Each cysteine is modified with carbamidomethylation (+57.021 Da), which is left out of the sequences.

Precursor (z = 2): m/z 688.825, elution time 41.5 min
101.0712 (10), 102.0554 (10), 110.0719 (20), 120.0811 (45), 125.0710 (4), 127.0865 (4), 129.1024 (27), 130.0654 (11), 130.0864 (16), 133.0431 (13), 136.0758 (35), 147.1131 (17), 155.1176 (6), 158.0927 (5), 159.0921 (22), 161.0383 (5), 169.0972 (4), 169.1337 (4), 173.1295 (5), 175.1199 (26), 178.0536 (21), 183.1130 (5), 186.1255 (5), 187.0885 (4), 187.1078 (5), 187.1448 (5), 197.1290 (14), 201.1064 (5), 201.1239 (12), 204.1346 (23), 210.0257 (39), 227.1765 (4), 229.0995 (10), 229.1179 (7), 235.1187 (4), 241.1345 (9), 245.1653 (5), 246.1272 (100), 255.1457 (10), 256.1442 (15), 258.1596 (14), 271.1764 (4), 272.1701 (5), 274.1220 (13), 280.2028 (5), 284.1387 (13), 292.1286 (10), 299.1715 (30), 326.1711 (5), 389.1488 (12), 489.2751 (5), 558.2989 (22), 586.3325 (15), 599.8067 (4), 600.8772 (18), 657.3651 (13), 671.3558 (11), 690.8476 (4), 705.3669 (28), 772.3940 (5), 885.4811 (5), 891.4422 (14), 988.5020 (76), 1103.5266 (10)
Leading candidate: CIDPWFSQAPR
Confidence in the match: high, 99%
Lower-ranked matches: none
Mods: only the fixed ones
Molecular formula: C62H89N17O17S
Calculated monoisotopic mass: 1375.6343 Da
Organism: Homo sapiens
Precursor neutral mass: 1375.635 Da
Residues the ladder does not order: C1-I2, S7-A9
Ion assignments:
101.0712 → Imm-Q
120.0811 → Imm-F
133.0431 → a1
158.0927 → y1-17
159.0921 → Imm-W
169.0972 → int AP
175.1199 → y1
201.1239 → int ID-28
229.1179 → int ID
246.1272 → a2
255.1457 → y2-17
256.1442 → int PW-28
272.1701 → y2
274.1220 → b2
284.1387 → int PW
326.1711 → int IDP
389.1488 → b3
558.2989 → y5
599.8067 → y10-18^2
705.3669 → y6
891.4422 → y7
988.5020 → y8
1103.5266 → y9

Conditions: The sample originates from Homo sapiens. Sample details: material: ejaculated spermatozoa. The protease used was trypsin. Tandem mass spectra were obtained by HCD.